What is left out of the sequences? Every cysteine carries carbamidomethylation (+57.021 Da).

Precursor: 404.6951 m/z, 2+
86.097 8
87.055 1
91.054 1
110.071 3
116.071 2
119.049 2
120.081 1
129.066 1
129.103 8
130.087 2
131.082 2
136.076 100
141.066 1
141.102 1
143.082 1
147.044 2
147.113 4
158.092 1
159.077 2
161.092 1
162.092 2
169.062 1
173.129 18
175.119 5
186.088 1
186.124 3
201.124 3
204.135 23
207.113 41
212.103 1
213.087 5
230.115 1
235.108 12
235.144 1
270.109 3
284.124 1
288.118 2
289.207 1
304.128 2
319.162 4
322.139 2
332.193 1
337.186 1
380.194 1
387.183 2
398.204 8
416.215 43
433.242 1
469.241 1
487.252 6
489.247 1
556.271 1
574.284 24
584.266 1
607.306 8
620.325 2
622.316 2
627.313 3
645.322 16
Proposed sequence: YASAPDGK
ID confidence: very strong, 99%
Close rivals: nothing close
Formula: C35H53N9O13; Explained intensity: 80%; Cleavages seen: 7 of 7; Protein: Large ribosomal subunit protein uL15 (RpL27A, Q5UAR1); Position in protein: 90-97; Species: Bombyx mori
Ions assigned: 129.10 (y1-H2O) | 130.09 (y1-NH3) | 131.08 (AS-CO internal) | 136.08 (imm Y) | 141.07 (AS-H2O internal) | 147.11 (y1) | 159.08 (AS internal) | 186.12 (y2-H2O) | 204.14 (y2) | 207.11 (a2) | 212.10 (ASA-H2O internal) | 213.09 (PD internal) | 230.12 (ASA internal) | 235.11 (b2) | 270.11 (PDG internal) | 284.12 (APD internal) | 304.13 (b3-H2O) | 319.16 (y3) | 322.14 (b3) | 398.20 (y4-H2O) | 416.22 (y4) | 469.24 (y5-H2O) | 487.25 (y5) | 556.27 (y6-H2O) | 574.28 (y6) | 627.31 (y7-H2O) | 645.32 (y7)

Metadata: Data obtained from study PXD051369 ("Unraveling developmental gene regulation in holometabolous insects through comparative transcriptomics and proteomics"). Sample: Bombyx mori. Sample details: material: whole animal; time: pupa, day 3 post-pupation; stage: pupa. Digestion: trypsin. Instrument = Orbitrap Exploris 480; fragmentation = HCD.